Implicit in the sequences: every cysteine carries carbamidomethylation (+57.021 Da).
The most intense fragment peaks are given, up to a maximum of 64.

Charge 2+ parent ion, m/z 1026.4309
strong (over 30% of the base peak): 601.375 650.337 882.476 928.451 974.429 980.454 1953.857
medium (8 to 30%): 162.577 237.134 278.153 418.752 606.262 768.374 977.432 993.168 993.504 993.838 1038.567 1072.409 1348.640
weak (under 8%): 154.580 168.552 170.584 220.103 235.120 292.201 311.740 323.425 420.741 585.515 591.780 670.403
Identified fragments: 278.153 = y2 +MK, 601.375 = y5 +PIL, 768.374 = y6 +S[Phospho], 980.454 = y8 +PD, 1348.640 = y12, 237.134 = b2 +VH, 1072.409 = b11, 670.403 = y6-H3PO4, 882.476 = y8-H3PO4, 1038.567 = y10-H3PO4, 606.262 = b7-H3PO4, 974.429 = b11-H3PO4, 977.432 = precursor-H3PO4++
Putative peptide: VHDGGAS[Phospho]PDGVPDS[Phospho]PILMK (confidence 90%)
Calculated mass: 2050.8472 Da; Precursor error: +0.0 ppm; Explained intensity: 49%; Backbone bonds with an ion: 6 of 18; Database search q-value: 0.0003

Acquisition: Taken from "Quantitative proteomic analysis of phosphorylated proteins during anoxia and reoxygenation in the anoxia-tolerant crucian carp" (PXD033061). The sample was taken from Carassius carassius. The sample: material: brain; extract: phosphopeptides (TiO2 enrichment). Enzyme: trypsin. What were the spectra measured on? Q Exactive.